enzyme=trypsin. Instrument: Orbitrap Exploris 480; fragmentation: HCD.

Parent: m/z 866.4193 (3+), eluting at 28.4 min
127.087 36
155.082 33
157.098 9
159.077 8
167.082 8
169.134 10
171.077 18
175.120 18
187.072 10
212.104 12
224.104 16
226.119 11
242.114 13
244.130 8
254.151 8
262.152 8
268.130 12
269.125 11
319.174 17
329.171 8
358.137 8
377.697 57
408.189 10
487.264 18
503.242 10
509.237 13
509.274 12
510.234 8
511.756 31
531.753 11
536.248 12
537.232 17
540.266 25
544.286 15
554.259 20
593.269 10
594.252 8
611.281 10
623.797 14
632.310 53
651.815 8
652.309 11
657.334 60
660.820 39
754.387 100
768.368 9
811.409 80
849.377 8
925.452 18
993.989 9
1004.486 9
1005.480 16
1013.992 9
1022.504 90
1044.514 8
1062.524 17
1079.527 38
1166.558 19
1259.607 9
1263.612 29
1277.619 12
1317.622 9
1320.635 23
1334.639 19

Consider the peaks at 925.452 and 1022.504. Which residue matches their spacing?
Observed difference: 97.052. Matching residue: proline (P). Residue mass: 97.053.

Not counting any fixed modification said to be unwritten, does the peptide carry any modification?
Yes. On the peptide: oxidation on P24.

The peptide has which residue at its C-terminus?
Arginine, symbol R.

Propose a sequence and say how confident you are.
{"GENGPVGPTGPVGSAGPSGPNGPP(+15.99)GPAGSR": 0.90}

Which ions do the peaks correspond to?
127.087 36 int GP-CO
155.082 33 int GP
157.098 9 int VG
159.077 8 a2
167.082 8 ?
169.134 10 ?
171.077 18 int P(+15.99)G
175.120 18 y1
187.072 10 b2
212.104 12 int PN
224.104 16 int GPS-H2O
226.119 11 int AGP
242.114 13 int GPS
244.130 8 int VGS
254.151 8 int GPV
262.152 8 y2
268.130 12 int GPP(+15.99)
269.125 11 int NGP
319.174 17 y3
329.171 8 y7^2
358.137 8 b4
377.697 57 y8^2
408.189 10 ?
487.264 18 y5
503.242 10 y11-NH3^2
509.237 13 ?
509.274 12 int PVGPTG
510.234 8 int PSGPNG
511.756 31 y11^2
531.753 11 y12-NH3^2
536.248 12 b6-H2O
537.232 17 b6-NH3
540.266 25 y12^2
544.286 15 y6
554.259 20 b6
593.269 10 b7-H2O
594.252 8 b7-NH3
611.281 10 b7
623.797 14 y14-NH3^2
632.310 53 y14^2
651.815 8 y15-H2O^2
652.309 11 y15-NH3^2
657.334 60 y7
660.820 39 y15^2
754.387 100 y8
768.368 9 y18^2
811.409 80 y9
849.377 8 b10-NH3
925.452 18 y10
993.989 9 y23^2
1004.486 9 y11-H2O
1005.480 16 y11-NH3
1013.992 9 y24-NH3^2
1022.504 90 y11
1044.514 8 b12-H2O
1062.524 17 b12
1079.527 38 y12
1166.558 19 y13
1259.607 9 b15-H2O
1263.612 29 y14
1277.619 12 b15
1317.622 9 b16-NH3
1320.635 23 y15
1334.639 19 b16

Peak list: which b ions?
b2, b4, b6, b7, b12, b15 and b16.

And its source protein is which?
Collagen type I alpha 2 chain (COL1A2, A0A8C8XMR9, Panthera leo), residues 749 to 778 (shared; other genes: 1).

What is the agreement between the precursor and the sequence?
Theory gives m/z 866.4161; the error is then +3.6 ppm.

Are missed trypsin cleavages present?
Zero.